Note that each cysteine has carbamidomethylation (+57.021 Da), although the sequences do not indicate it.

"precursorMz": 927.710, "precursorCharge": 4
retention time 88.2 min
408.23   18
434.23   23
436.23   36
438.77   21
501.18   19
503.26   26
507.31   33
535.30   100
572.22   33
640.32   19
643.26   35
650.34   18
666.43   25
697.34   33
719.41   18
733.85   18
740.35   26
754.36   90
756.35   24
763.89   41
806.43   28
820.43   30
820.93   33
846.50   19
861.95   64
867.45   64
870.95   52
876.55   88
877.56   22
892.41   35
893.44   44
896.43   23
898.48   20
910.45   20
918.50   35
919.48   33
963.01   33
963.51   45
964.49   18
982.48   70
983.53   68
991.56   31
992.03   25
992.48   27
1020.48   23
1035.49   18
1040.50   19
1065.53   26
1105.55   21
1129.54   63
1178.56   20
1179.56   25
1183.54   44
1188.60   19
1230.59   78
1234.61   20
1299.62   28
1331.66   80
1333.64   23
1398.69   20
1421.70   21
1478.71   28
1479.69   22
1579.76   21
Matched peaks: 503.26 -> y(4)+, 640.32 -> y(5)+, 697.34 -> y(6)+, 754.36 -> y(7)+, 867.45 -> y(8)+, 434.23 -> y(8)++, 982.48 -> y(9)+, 1129.54 -> y(10)+, 1230.59 -> y(11)+, 1478.71 -> y(13)+, 1579.76 -> y(14)+, 892.41 -> y(16)++, 992.48 -> y(27)+++, 436.23 -> b(4)+, 535.30 -> b(5)+, 846.50 -> b(8)+, 983.53 -> b(9)+, 763.89 -> b(14)++, 820.43 -> b(15)++, 870.95 -> b(16)++, 963.01 -> b(18)++, 1479.69 -> y(27)-NH3++, 861.95 -> b(16)-H2O++, 918.50 -> b(17)-H2O++, 408.23 -> a(4)+, 507.31 -> a(5)+, 820.93 -> b(15)++ 13C
Likeliest peptide: LGQHVPTLHPTSEELTIAGM[Oxidation]TFTTFDLGGHEQAR, 99%
Chemical formula: C162H251N45O53S | Matched intensity: 53% | Cleavages seen: 19 of 33 | From protein: Small COPII coat GTPase SAR1A (SAR1A, Q9NR31) | Residues: 50-83 | Protein's organism: Homo sapiens | Measured neutral mass: 3706.811 Da

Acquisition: In terms of species, the sample is from Homo sapiens. The sample: time: 7 h; method: label-free. Digestion: trypsin. Spectra were acquired by HCD fragmentation.